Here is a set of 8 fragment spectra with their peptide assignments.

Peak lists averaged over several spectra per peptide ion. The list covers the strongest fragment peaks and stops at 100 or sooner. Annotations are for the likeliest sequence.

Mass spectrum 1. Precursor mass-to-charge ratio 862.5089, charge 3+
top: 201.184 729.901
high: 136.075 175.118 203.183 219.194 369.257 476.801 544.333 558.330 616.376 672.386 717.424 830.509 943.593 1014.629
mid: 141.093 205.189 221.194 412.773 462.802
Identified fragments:
* 175.118 = y1
* 616.376 = y6
* 717.424 = y7
* 830.509 = y8
* 943.593 = y9
* 1014.629 = y10
* 369.257 = b1 2+
* 412.773 = b2 2+
* 476.801 = b3 2+
* 558.330 = b4 2+
* 672.386 = b6 2+
* 729.901 = b7 2+
* 136.075 = immonium Y
Sequence: (itraq8)-K(itraq8)SQYLDDIAILTGATVIR
Reliability: very strong, 99%
Bonds covered: 12 of 17
Residues whose order the peaks leave open: L5-D6, G13-I17

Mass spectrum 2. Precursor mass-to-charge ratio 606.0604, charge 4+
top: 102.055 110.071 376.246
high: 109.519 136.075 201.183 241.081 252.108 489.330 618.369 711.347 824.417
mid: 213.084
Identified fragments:
* 824.417 = y7
* 376.246 = b1
* 489.330 = b2
* 618.369 = b3
* 252.108 = int. GGH
* 102.055 = immonium E
* 110.071 = immonium H
* 136.075 = immonium Y
Sequence: (itraq8)-ALEEEIEDIGGHLNAYTSR
Reliability: strong, 90%
Bonds covered: 4 of 18
Protein match: Probable mitochondrial-processing peptidase subunit beta, mitochondrial (MPPbeta, Q42290)
Residues whose order the peaks leave open: E4-H12, L13-R19

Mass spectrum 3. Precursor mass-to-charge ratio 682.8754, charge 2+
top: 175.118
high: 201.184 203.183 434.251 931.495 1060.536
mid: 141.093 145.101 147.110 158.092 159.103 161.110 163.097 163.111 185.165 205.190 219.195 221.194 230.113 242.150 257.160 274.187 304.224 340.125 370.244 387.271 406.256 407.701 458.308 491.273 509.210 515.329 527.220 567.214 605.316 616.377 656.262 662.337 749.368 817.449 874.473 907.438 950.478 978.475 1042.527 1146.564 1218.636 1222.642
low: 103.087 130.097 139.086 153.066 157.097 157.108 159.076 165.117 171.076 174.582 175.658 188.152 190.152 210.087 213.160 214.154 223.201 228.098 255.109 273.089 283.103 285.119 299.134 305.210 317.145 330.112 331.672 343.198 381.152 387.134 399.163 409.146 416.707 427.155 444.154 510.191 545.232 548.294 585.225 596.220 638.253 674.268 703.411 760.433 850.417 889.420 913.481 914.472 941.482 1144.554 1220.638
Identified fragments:
* 175.118 = y1
* 274.187 = y2
* 387.271 = y3
* 458.308 = y4
* 515.329 = y5
* 616.377 = y6
* 703.411 = y7
* 760.433 = y8
* 817.449 = y9
* 874.473 = y10
* 931.495 = y11
* 434.251 = b1
* 491.273 = b2
* 548.294 = b3
* 605.316 = b4
* 662.337 = b5
* 749.368 = b6
* 850.417 = b7
* 907.438 = b8
* 978.475 = b9
* 157.108 = y1-H2O
* 158.092 = y1-NH3
* 257.160 = y2-NH3
* 370.244 = y3-NH3
* 343.198 = y7-H2O 2+
* 913.481 = y11-H2O
* 914.472 = y11-NH3
* 889.420 = b8-H2O
* 406.256 = a1
* 950.478 = a9
* 159.076 = int. TG
* 185.165 = int. IV-CO
* 213.160 = int. IV
* 230.113 = int. TGA
* 242.150 = int. GAI
* 317.145 = int. STGA
* 305.210 = whole tag
Sequence: (itraq8)-EGGGGSTGAIVR
Reliability: very strong, 99%
Bonds covered: 11 of 11
Protein match: Large ribosomal subunit protein uL5c (RPL5, O04603)
Residues whose order the peaks leave open: none

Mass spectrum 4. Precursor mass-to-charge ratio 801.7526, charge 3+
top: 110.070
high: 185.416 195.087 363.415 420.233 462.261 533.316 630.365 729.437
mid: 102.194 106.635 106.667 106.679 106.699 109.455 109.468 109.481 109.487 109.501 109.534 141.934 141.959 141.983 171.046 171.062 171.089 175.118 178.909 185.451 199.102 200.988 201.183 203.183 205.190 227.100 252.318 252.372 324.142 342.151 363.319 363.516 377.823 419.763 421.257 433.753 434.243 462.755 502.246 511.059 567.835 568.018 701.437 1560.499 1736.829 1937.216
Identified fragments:
* 175.118 = y1
* 421.257 = y3
* 420.233 = b1
* 533.316 = b2
* 630.365 = b3
* 729.437 = b4
* 433.753 = b5 2+
* 462.261 = b6 2+
* 701.437 = a4
* 342.151 = int. HGF
* 110.070 = immonium H
* 462.755 = b6 2+ isotope
Sequence: (itraq8)-DLPVHGFLPEC(cam)LNGEFVR
Reliability: strong, 90%
Bonds covered: 8 of 17
Protein match: Carotenoid 9,10(9',10')-cleavage dioxygenase 1 (CCD1, O65572)
Residues whose order the peaks leave open: F7-E15, F16-V17

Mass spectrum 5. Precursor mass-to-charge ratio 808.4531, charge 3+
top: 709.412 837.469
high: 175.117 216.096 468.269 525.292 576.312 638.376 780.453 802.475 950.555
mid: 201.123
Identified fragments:
* 175.117 = y1
* 576.312 = y5
* 802.475 = y7
* 468.269 = b1
* 525.292 = b2
* 638.376 = b3
* 709.412 = b4
* 780.453 = b5
* 837.469 = b6
* 950.555 = b7
* 201.123 = int. LS
* 216.096 = int. SQ
Sequence: (itraq8)-YGLAAGILSQDIDLINTVSR
Reliability: very strong, 99%
Bonds covered: 10 of 19
Protein match: Aldehyde dehydrogenase family 2 member C4 (ALDH2C4, Q56YU0)
Residues whose order the peaks leave open: L8-D13, N16-S19

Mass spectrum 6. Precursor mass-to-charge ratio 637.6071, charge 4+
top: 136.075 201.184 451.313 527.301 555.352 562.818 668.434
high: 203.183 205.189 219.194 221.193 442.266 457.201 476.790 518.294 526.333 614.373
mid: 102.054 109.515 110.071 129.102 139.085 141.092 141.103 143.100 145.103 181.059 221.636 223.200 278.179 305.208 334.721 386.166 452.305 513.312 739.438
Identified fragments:
* 451.313 = y1
* 614.373 = y2
* 442.266 = b1
* 221.636 = b1 2+
* 555.352 = b2
* 278.179 = b2 2+
* 668.434 = b3
* 334.721 = b3 2+
* 527.301 = b7 2+
* 562.818 = b8 2+
* 518.294 = b7-H2O 2+
* 386.166 = int. PSSN
* 457.201 = int. PSSNA
* 102.054 = immonium E
* 110.071 = immonium H
* 136.075 = immonium Y
* 305.208 = whole tag
Sequence: (itraq8)-HLIPSSNAVESTVFFYK(itraq8)
Reliability: strong, 90%
Bonds covered: 7 of 16
Protein match: 14-3-3-like protein GF14 epsilon (GRF10, P48347)
Residues whose order the peaks leave open: P4-N7, V9-F15

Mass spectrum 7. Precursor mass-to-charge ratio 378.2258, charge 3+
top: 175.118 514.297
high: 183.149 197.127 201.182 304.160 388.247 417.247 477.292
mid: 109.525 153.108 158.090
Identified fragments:
* 175.118 = y1
* 304.160 = y2
* 417.247 = y3
* 514.297 = y4
* 477.292 = b2
* 158.090 = y1-NH3
Sequence: (itraq8)-TAAAPIER
Reliability: very strong, 99%
Bonds covered: 5 of 7
Residues whose order the peaks leave open: T1-A2

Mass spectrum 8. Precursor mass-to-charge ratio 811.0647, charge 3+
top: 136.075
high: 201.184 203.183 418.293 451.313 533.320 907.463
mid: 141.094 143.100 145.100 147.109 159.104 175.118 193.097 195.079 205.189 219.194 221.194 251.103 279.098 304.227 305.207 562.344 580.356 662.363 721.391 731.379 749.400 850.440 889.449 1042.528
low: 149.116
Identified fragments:
* 451.313 = y1
* 580.356 = y2
* 418.293 = b1
* 533.320 = b2
* 662.363 = b3
* 749.400 = b4
* 850.440 = b5
* 907.463 = b6
* 562.344 = y2-H2O
* 731.379 = b4-H2O
* 889.449 = b6-H2O
* 721.391 = a4
* 251.103 = int. DY-CO
* 279.098 = int. DY
* 136.075 = immonium Y
* 305.207 = whole tag
Sequence: (itraq8)-LDESTGYIDYDQM(ox)EK(itraq8)
Reliability: very strong, 99%
Bonds covered: 8 of 14
Protein match: Serine hydroxymethyltransferase 1, mitochondrial (SHM1, Q9SZJ5)
Residues whose order the peaks leave open: Y7-M13

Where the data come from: Source species: Arabidopsis thaliana. Peptide fragmentation: HCD.